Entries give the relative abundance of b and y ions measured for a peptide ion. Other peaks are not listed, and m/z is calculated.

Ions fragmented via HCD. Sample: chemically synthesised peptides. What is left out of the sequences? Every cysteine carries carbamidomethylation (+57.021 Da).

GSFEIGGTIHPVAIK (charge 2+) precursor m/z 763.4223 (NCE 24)
147.11	12	y1
260.20	8	y2
292.13	9	b3
331.23	9	y3
421.17	46	b4
430.30	2	y4
468.29	1	y9++
496.80	5	y10++
527.36	38	y5
534.26	16	b5
548.77	1	b11++
553.34	19	y11++
591.28	5	b6
617.86	10	y12++
633.83	1	b13++
648.30	3	b7
664.41	19	y6
690.37	2	b14++
691.40	12	y13++
734.91	2	y14++
749.35	3	b8
777.50	10	y7
862.43	2	b9
878.55	7	y8
935.57	24	y9
992.59	100	y10
999.49	22	b10
1096.54	2	b11
1105.67	27	y11
1195.61	6	b12
1234.72	6	y12
1266.65	6	b13
1379.73	9	b14
1381.78	1	y13

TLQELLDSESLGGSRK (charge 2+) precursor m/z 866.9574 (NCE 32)
147.11	4	y1
215.14	30	b2
303.21	3	y2
343.20	30	b3
390.25	4	y3
417.23	2	y8++
447.27	8	y4
460.74	2	y9++
472.24	49	b4
504.29	30	y5
518.26	2	y10++
574.80	4	y11++
585.32	20	b5
617.37	13	y6
631.34	7	y12++
695.86	5	y13++
698.41	5	b6
704.40	33	y7
759.89	21	y14++
813.44	3	b7
816.43	6	y15++
833.45	16	y8
920.48	76	y9
1035.51	100	y10
1148.59	89	y11
1261.67	45	y12
1390.72	39	y13
1518.78	13	y14

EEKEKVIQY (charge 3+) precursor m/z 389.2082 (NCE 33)
182.08	100	y1
259.09	2	b2
322.67	3	b5++
372.20	3	b6++
387.19	3	b3
428.74	11	b7++
516.23	10	b4
644.33	5	b5
743.39	7	b6

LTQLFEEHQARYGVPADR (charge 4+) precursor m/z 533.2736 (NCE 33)
175.12	50	y1
181.10	4	y3++
215.14	20	b2
229.62	12	y4++
290.15	3	y2
343.20	9	b3
423.89	11	y11+++
458.24	20	y4
466.90	3	y12+++
467.25	6	y8++
502.77	14	y9++
509.91	9	y13+++
558.29	4	b14+++
558.94	45	y14+++
566.80	24	y10++
596.63	29	y15+++
635.33	50	y11++
639.32	4	y16+++
673.00	15	y17+++
699.85	43	y12++
764.37	66	y13++
777.39	6	y7
837.90	100	y14++
885.45	2	b15++
894.44	44	y15++
958.47	2	y16++

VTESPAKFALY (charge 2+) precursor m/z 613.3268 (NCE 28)
182.08	100	y1
201.12	56	b2
295.17	38	y2
330.17	9	b3
366.20	1	y3
405.23	21	y7++
417.20	19	b4
430.73	6	b8++
448.75	5	y8++
466.25	14	b9++
513.27	6	y9++
513.27	6	y4
522.79	5	b10++
563.79	3	y10++
585.29	4	b6
641.37	6	y5
712.40	5	y6
713.38	9	b7
809.46	60	y7
860.45	10	b8
896.49	34	y8
931.49	58	b9
1025.53	30	y9
1044.57	40	b10
1126.58	8	y10

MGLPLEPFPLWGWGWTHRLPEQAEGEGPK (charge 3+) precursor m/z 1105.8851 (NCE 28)
147.11	2	y1
189.07	10	b2
244.17	3	y2
301.19	10	y3
302.15	7	b3
399.21	5	b4
430.23	2	y4
487.25	8	y5
512.29	3	b5
616.29	2	y6
641.33	10	b6
655.84	1	y12++
687.33	2	y7
724.37	1	y13++
815.39	3	y8
867.93	1	y15++
885.45	2	b8
896.44	3	y16++
989.48	3	y17++
1003.49	2	b17++
1017.99	7	y18++
1041.48	7	y10
1111.03	5	y19++
1154.57	3	y11
1216.10	18	y21++
1289.63	4	y22++
1338.16	29	y23++
1338.69	100	b12
1402.68	3	y24++
1447.73	1	y13
1459.22	1	y25++
1507.75	4	y26++
1508.23	13	b26++
1548.78	2	y14
1791.88	2	y16

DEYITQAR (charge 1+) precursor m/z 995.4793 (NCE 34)
175.12	59	y1
245.08	45	b2
246.16	13	y2
374.21	10	y3
408.14	86	b3
475.26	11	y4
521.22	19	b4
588.35	5	y5
622.27	16	b5
750.33	3	b6
751.41	47	y6
821.37	5	b7
880.45	100	y7

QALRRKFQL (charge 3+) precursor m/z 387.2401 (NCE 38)
132.10	100	y1
268.17	21	y4++
313.20	77	b5++
377.25	26	b6++
424.27	44	y6++
450.78	90	b7++
469.29	24	b4
625.39	11	b5

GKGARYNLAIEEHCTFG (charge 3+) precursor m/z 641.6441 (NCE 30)
186.12	54	b2
223.11	59	y2
324.16	7	y3
374.20	27	b7++
430.74	59	b8++
466.26	100	b9++
470.28	4	b5
484.19	17	y4
496.71	5	y8++
522.80	30	b10++
587.32	20	b11++
621.24	30	y5
651.84	12	b12++
720.37	43	b13++
747.39	31	b7
750.29	14	y6
800.39	31	b14++
840.89	4	y14++
850.91	51	b15++
860.47	33	b8
869.40	94	y15++
879.33	38	y7
931.51	49	b9
992.41	52	y8
1063.45	21	y9
1173.64	7	b11
1176.54	4	y10
1302.68	12	b12

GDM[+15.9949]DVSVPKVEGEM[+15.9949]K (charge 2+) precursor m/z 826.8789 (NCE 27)
147.11	2	y1
294.15	13	y2
320.09	6	b3
435.12	18	b4
467.24	2	y8++
480.21	13	y4
534.19	22	b5
560.29	2	y10++
609.25	9	y5
609.82	9	y11++
621.22	8	b6
667.34	3	y12++
708.32	4	y6
720.29	14	b7
740.85	23	y13++
753.83	1	b14++
798.37	2	y14++
836.42	3	y7
933.47	100	y8
1032.54	17	y9
1044.50	7	b10
1119.57	45	y10
1173.55	6	b11
1218.64	5	y11
1333.67	3	y12
1359.61	5	b13

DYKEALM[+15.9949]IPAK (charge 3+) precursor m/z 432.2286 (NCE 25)
147.11	17	y1
158.10	4	y3++
214.65	3	y4++
218.15	9	y2
268.62	1	b4++
279.10	9	b2
288.16	11	y5++
304.14	3	b5++
315.20	100	y3
344.71	8	y6++
360.68	8	b6++
380.23	2	y7++
407.19	1	b3
428.29	59	y4
434.20	35	b7++
444.75	2	y8++
508.79	65	y9++
536.24	5	b4
575.32	63	y5
590.33	8	y10++
607.27	48	b5
688.41	4	y6
720.36	26	b6
759.44	2	y7
867.39	15	b7
888.49	3	y8
980.48	1	b8

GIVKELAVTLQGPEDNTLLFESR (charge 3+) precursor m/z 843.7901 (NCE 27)
171.11	7	b2
175.12	4	y1
262.15	35	y2
270.18	4	b3
391.19	45	y3
456.28	27	b9++
527.32	10	b5
538.26	86	y4
605.36	22	b12++
640.40	30	b6
651.35	59	y5
660.83	77	y11++
689.34	70	y12++
711.44	36	b7
753.37	37	y13++
764.43	32	y6
809.91	7	y14++
810.51	79	b8
860.43	7	y15++
865.48	29	y7
911.56	61	b9
979.52	30	y8
1024.64	38	b10
1094.55	31	y9
1152.70	31	b11
1209.72	20	b12
1223.59	13	y10
1320.64	63	y11
1377.66	100	y12
1505.72	17	y13

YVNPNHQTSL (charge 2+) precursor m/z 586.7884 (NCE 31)
132.10	19	y1
219.13	30	y2
263.14	80	b2
377.18	25	b3
455.72	7	y8++
474.23	14	b4
585.30	38	y5
699.34	11	y6
796.39	81	y7
910.44	100	y8
954.44	7	b8

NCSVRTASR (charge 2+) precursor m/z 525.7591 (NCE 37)
175.12	100	y1
262.15	18	y2
275.08	67	b2
295.67	3	y5++
333.19	24	y3
345.21	13	y6++
362.11	11	b3
388.72	23	y7++
434.24	68	y4
468.74	17	y8++
617.28	15	b5
776.44	4	y7
789.37	14	b7
876.40	36	b8